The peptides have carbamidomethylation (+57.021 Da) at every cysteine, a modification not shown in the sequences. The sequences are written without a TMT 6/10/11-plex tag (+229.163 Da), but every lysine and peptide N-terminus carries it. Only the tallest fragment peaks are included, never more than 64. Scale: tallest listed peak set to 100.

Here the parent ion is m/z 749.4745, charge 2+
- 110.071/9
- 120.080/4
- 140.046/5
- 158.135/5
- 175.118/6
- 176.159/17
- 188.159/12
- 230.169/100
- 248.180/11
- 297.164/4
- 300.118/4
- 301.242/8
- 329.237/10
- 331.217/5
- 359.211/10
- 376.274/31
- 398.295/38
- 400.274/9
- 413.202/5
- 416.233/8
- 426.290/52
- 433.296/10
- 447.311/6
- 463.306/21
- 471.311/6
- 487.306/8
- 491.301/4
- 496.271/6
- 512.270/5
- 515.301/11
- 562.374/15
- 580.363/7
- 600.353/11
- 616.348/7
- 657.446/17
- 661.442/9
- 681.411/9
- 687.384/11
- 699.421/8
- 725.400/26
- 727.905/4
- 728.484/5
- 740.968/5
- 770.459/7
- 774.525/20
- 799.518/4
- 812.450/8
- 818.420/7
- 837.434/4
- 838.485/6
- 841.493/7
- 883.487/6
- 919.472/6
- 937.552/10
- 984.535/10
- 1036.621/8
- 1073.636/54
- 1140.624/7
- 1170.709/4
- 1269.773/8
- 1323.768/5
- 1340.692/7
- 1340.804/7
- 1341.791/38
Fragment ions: 376.274 is y1 | 447.311 is y2 | 657.446 is y4 | 728.484 is y5 | 799.518 is y6 | 329.237 is b1 | 400.274 is b2 | 471.311 is b3 | 600.353 is b4 | 699.421 is b5 | 770.459 is b6 | 841.493 is b7 | 681.411 is b5-H2O | 301.242 is a1 | 230.169 is intact tag
Best match: VAAEVAAPLAK, 0.99
Calculated mass: 1496.9332 Da
Precursor error: +0.8 ppm
Matched intensity: 30%
Bonds covered: 9 of 10
Observed mass: 1496.934 Da

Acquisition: Biological source: Nematostella vectensis. Experimental condition: material: decellularized mesoglea (extracellular matrix). Proteins were digested with trypsin. The experiment used Q Exactive as its mass spectrometer.